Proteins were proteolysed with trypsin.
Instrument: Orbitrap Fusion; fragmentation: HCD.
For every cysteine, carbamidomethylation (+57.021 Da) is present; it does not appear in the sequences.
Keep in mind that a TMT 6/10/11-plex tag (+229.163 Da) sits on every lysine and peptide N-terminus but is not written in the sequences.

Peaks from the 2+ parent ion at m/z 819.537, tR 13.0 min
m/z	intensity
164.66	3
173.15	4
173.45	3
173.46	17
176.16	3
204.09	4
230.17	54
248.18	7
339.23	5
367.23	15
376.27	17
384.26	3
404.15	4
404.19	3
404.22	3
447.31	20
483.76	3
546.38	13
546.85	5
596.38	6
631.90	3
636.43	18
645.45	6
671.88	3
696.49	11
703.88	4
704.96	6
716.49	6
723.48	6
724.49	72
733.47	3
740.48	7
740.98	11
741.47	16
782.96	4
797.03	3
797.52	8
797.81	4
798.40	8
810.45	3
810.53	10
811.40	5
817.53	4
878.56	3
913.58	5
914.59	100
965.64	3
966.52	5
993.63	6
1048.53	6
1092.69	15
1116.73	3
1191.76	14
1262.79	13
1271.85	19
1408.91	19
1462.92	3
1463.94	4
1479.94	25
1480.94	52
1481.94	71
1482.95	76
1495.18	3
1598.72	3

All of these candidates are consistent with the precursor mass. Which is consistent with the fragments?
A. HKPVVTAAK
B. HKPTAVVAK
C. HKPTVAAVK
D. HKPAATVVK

HKPTAVVAK, listed as B. Count of matched b and y ions: 12 for A, 18 for B, 13 for C and 9 for D.

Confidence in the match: 99%
Assigned peaks:
y1	376.27
y2	447.31
y3	546.38
y4	645.45
y5	716.49
y6	817.53
y7	914.59
y8	1271.85
y8(2+)	636.43
b1	367.23
b2	724.49
b5	993.63
b6	1092.69
b6(2+)	546.85
b7	1191.76
b7(2+)	596.38
b8	1262.79
b8(2+)	631.90
a1	339.23
a2	696.49
parent-H2O(2+)	810.53
tag ion	230.17